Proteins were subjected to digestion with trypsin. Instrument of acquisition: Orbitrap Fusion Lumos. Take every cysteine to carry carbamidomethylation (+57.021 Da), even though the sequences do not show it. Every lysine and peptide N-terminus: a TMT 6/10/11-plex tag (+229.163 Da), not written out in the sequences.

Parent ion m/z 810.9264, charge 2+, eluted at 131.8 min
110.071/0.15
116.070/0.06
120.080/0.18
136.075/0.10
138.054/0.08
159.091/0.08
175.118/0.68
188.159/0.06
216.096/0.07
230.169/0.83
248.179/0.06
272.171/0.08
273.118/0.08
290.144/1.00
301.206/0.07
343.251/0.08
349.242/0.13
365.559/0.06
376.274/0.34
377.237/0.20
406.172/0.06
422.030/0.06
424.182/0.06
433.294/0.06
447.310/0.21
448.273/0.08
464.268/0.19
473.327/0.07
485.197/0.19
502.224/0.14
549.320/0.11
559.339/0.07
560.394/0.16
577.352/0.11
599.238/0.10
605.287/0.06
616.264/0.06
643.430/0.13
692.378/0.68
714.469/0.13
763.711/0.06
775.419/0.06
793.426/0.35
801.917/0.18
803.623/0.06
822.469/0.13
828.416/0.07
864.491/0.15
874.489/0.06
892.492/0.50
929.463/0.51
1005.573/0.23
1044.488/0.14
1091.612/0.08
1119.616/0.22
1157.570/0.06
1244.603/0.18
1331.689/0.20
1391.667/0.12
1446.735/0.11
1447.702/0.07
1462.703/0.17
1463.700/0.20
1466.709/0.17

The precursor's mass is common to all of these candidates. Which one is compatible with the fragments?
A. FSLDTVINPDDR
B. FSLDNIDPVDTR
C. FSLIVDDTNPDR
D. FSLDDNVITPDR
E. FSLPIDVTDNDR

A: FSLDTVINPDDR.

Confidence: 0.99
Fragment assignments: 120.080 (imm. F) | 175.118 (y1) | 230.169 (cleaved tag) | 273.118 (y2-NH3) | 290.144 (y2) | 349.242 (a1) | 377.237 (b1) | 464.268 (b2) | 485.197 (y4-NH3) | 502.224 (y4) | 559.339 (b3-H2O) | 577.352 (b3) | 599.238 (y5-NH3) | 616.264 (y5) | 692.378 (b4) | 775.419 (b5-H2O) | 793.426 (b5) | 801.917 (prec-H2O(2+)) | 828.416 (y7) | 874.489 (b6-H2O) | 892.492 (b6) | 929.463 (y8) | 1005.573 (b7) | 1044.488 (y9) | 1119.616 (b8) | 1157.570 (y10) | 1244.603 (y11) | 1331.689 (b10) | 1446.735 (b11)